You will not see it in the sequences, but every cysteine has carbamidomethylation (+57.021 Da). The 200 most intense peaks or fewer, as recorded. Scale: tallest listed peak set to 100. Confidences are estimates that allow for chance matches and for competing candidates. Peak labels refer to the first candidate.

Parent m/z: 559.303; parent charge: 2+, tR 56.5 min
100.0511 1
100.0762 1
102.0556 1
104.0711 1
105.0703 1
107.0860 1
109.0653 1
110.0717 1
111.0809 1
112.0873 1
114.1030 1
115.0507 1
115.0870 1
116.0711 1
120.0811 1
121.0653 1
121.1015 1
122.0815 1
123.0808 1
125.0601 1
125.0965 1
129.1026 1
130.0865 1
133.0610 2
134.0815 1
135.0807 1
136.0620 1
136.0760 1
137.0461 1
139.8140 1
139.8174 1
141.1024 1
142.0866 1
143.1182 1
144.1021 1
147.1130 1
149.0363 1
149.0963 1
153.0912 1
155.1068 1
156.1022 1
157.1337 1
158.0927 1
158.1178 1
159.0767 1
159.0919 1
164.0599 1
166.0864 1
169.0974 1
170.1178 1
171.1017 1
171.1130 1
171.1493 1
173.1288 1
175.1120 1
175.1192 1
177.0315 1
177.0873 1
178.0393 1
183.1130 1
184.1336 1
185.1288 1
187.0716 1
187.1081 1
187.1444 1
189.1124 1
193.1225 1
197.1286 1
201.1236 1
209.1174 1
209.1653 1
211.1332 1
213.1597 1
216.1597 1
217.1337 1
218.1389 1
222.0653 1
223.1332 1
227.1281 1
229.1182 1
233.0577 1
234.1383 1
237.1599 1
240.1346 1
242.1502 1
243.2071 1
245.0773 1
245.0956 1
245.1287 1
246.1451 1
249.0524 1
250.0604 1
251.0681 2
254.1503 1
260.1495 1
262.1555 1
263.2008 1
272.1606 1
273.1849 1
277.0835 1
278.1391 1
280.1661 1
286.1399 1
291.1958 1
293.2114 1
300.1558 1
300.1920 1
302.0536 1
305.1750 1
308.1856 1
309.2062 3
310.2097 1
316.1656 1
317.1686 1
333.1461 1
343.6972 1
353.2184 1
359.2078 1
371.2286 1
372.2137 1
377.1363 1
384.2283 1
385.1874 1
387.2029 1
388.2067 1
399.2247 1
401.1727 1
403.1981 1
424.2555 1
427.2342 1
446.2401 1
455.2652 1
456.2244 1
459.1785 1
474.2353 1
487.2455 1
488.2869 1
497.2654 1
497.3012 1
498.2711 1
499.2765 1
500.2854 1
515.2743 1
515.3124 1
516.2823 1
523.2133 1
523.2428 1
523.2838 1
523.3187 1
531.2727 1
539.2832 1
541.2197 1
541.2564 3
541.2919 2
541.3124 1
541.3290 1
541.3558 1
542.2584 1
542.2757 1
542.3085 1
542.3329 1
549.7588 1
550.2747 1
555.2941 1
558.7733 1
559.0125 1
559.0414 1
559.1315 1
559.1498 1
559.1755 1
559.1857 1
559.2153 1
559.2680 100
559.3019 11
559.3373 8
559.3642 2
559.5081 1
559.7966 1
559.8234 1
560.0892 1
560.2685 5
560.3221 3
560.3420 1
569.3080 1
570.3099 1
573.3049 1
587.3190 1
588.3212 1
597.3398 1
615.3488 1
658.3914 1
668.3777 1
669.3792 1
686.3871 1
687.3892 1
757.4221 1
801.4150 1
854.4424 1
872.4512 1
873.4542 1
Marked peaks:
| m/z | ion |
|---|---|
| 559.3019 | prec²⁺ |
| 133.0610 | y2 |
| 316.1656 | b3 |
| 587.3190 | b6 |
| 569.3080 | b6-H2O |
| 120.0811 | imm. F |
| 872.4512 | b9 |
| 686.3871 | b7 |
| 387.2029 | b4 |
| 474.2353 | b5 |
| 403.1981 | int(PFAS) |
| 286.1399 | int(VAD) |
| 873.4542 | b9 M+1 |
| 456.2244 | b5-H2O |
| 169.0974 | b2 |
| 246.1451 | y3 |
| 668.3777 | b7-H2O |
| 615.3488 | int(PFASIV) |
| 516.2823 | int(PFASI) |
| 254.1503 | int(ASI-H2O) |
| 371.2286 | int(ASIV) |
| 141.1024 | a2 |
| 588.3212 | b6 M+1 |
| 687.3892 | b7 M+1 |
| 757.4221 | b8 |
| 570.3099 | b6-H2O M+1 |
| 658.3914 | a7 |
| 359.2078 | a4 |
| 317.1686 | b3 M+1 |
| 300.1920 | int(SIV) |
| 399.2247 | int(IVAD) |
| 531.2727 | y6 |
| 388.2067 | b4 M+1 |
| 272.1606 | int(ASI) |
| 854.4424 | b9-H2O |
| 300.1558 | int(ADI) |
| 115.0507 | y2-H2O |
| 669.3792 | b7-H2O M+1 |
| 446.2401 | a5 |
Likeliest peptide: APFASIVADIGG
Est. probability: 99%
Intensity explained: 15%
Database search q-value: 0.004
Observed mass: 1116.591 Da
Specificity: one end was not made by the enzyme

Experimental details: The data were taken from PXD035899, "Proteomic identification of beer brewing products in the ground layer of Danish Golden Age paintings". The sample: material: painting ground layer (canvas). Peptides were generated by digestion with trypsin. These are HCD spectra acquired on Q Exactive HF.